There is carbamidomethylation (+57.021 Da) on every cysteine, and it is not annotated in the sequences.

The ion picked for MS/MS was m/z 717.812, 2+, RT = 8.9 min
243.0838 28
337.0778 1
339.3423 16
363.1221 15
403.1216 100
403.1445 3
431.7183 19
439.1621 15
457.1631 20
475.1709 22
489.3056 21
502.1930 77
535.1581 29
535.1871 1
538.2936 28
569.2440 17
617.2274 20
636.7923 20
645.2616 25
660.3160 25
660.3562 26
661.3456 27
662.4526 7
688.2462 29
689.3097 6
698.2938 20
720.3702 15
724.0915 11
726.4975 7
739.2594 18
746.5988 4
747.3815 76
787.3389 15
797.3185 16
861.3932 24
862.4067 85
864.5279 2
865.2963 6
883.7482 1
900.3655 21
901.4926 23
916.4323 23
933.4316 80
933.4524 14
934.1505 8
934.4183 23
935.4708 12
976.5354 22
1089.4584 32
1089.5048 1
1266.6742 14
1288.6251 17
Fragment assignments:
660.3562 → y6
747.3815 → y7 +S
862.4067 → y8 +D
431.7183 → y8 2+
933.4524 → y9 +A
689.3097 → y13 2+
688.2462 → b7
916.4323 → y9-NH3
Possible sequences: {"GDDDVADSSAFHAK": "favoured"}

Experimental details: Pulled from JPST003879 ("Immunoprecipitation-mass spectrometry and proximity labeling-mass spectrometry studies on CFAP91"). Sample species: Mus musculus. Recorded for this sample: method: nanoLC-MS/MS, timsTOF Pro. The digest was prepared with trypsin.